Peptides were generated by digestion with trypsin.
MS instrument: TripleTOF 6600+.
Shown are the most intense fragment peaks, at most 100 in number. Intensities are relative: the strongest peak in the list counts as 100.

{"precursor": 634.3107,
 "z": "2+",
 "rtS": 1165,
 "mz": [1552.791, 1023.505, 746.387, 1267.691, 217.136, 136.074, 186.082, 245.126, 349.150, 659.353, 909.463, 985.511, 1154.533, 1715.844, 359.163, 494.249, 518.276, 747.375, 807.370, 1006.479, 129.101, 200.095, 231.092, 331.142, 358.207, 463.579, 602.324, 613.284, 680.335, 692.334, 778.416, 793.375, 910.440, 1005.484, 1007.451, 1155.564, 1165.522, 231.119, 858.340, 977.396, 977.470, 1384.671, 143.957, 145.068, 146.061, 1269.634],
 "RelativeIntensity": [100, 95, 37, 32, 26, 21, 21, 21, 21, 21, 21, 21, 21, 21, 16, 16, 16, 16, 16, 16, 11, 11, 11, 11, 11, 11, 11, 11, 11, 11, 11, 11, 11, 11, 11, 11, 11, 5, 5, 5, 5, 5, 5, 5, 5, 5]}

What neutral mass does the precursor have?
From (m/z − 1.00728) × 2 we get 1266.607 Da.

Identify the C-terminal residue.
K, lysine.

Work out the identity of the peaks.
y3 at 358.207 | y5 at 602.324 | y6 at 659.353 | y7 at 746.387 | y8 at 909.463 | y9 at 1023.505 | y10 at 1154.533 | y1-H2O at 129.101 | y9-H2O at 1005.484 | y9-NH3 at 1006.479 | b9-NH3 at 1007.451 | a2 at 217.136 | imm Y at 136.074

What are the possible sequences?
IMNYSGIMNPK
Probability: 0.99

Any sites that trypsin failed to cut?
No missed sites.

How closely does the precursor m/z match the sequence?
Referenced to the computed m/z of 634.3123, the error is -2.5 ppm.